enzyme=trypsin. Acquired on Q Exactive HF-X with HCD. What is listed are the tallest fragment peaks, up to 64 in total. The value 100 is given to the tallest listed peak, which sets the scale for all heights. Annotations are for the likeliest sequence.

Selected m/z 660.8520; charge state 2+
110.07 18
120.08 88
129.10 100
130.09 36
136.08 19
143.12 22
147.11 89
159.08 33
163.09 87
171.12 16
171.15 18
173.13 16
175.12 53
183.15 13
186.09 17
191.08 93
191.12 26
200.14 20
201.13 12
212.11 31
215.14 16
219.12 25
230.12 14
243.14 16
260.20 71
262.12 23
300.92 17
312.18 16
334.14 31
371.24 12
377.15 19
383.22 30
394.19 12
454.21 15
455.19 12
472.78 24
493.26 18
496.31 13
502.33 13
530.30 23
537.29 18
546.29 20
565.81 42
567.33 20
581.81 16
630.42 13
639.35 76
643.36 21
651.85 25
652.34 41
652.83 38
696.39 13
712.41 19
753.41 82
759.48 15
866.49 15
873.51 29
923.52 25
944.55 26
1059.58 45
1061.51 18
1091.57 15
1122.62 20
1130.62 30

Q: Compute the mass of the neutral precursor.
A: 1319.689 Da; that is (m/z − 1.00728) times 2.

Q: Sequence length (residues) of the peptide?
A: A total of 11 residues.

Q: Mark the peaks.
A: imm F 120.08; y1-H2O 129.10; y1-NH3 130.09; y1 147.11; a1 163.09; internal AN 186.09; b1 191.08; internal LE-CO 215.14; internal LE 243.14; y2 260.20; b2 262.12; y3-H2O 371.24; b3 377.15; y8++ 472.78; y4 502.33; y9++ 530.30; y10++ 565.81; y5 630.42; p-H2O++ 651.85; p-NH3++ 652.34; y7 873.51; y8 944.55; y9 1059.58; y10 1130.62

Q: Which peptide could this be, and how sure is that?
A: [Carbamyl]-FADANEKLEIK (confidence 0.85) / something unlisted (confidence 0.15)

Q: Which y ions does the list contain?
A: y1, y2, y4, y5, y7, y8, y9 and y10.

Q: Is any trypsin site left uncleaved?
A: Yes, 1: after K7.

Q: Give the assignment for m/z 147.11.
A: That's y1 at m/z 147.11, in other words the last residue (K), charge 1+.

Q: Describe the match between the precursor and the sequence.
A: The computed m/z is 660.8433; the error is therefore +13.1 ppm.